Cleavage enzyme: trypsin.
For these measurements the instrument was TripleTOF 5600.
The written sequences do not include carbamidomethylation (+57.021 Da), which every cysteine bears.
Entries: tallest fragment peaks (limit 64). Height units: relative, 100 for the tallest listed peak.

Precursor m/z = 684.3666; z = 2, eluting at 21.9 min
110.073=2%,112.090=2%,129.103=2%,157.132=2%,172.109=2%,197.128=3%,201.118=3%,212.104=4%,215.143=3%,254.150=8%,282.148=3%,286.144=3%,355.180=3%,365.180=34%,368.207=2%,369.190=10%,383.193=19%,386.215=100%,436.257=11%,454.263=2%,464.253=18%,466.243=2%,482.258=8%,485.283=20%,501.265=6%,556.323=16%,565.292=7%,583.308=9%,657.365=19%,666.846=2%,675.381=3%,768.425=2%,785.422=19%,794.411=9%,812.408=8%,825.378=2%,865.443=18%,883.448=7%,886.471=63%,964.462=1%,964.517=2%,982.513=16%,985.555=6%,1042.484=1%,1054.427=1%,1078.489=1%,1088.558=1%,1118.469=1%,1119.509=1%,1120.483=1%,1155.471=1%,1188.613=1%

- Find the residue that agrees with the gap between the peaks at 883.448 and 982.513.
  The spacing of 99.065 matches valine (V), whose residue mass is 99.068.

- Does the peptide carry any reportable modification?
  Yes, this peptide has cyclisation to pyroglutamate on the N-terminus.

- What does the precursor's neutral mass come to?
  A neutral mass of 1366.719 Da follows from (m/z − 1.00728) × 2.

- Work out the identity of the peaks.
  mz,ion
386.215,y4
485.283,y5 +V
556.323,y6 +A
657.365,y7 +T
785.422,y8 +Q
886.471,y9 +T
985.555,y10 +V
282.148,b3 +(pyro)-QGI
383.193,b4 +T
482.258,b5 +V
583.308,b6 +T
812.408,b8 +QT
883.448,b9 +A
982.513,b10 +V
369.190,y4-NH3
365.180,b4-H2O
464.253,b5-H2O
565.292,b6-H2O
794.411,b8-H2O
865.443,b9-H2O
964.517,b10-H2O
254.150,a3
454.263,a5
197.128,int(VP)
212.104,int(PGG)

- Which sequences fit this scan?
  (pyro)-QGITVTQTAVPGGR - near certain, 99%